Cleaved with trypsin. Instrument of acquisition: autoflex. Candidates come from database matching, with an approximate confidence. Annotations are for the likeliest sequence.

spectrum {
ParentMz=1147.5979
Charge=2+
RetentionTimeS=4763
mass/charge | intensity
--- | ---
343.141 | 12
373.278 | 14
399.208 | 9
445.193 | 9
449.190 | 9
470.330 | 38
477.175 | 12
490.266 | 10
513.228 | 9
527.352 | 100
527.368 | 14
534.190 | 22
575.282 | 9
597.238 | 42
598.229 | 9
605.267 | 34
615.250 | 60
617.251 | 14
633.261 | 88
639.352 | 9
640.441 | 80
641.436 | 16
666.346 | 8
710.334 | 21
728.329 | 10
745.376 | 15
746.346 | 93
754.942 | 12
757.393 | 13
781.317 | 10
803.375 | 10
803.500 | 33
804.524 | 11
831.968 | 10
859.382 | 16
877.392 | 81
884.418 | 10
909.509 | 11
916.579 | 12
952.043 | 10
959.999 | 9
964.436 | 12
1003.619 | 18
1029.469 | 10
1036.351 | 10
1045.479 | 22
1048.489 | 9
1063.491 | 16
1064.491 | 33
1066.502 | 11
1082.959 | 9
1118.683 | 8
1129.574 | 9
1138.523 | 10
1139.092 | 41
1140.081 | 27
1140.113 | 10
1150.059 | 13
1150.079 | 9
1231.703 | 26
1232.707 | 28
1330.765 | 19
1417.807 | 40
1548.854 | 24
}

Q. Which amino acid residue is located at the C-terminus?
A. Lysine (K)

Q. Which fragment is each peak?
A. {"373.278": "y(3)", "470.330": "y(4)", "477.175": "b(5)", "527.352": "y(5)", "534.190": "b(6)", "605.267": "a(7)", "615.250": "b(7)-H2O", "633.261": "b(7)", "640.441": "y(6)", "728.329": "b(8)-H2O", "746.346": "b(8)", "803.500": "y(7)", "859.382": "b(9)-H2O", "877.392": "b(9)", "909.509": "y(17)++", "916.579": "y(8)", "964.436": "b(10)", "1003.619": "y(9)", "1045.479": "b(11)-H2O", "1063.491": "b(11)", "1139.092": "parent-NH3++", "1231.703": "y(11)", "1232.707": "y(11) isotope", "1330.765": "y(12)", "1417.807": "y(13)", "1548.854": "y(14)"}

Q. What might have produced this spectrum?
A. GC(cam)ASTGVIMSVNNSLYLGPILK, 0.99

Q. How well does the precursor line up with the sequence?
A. Calculation gives m/z 1147.5978, hence an error of +0.1 ppm.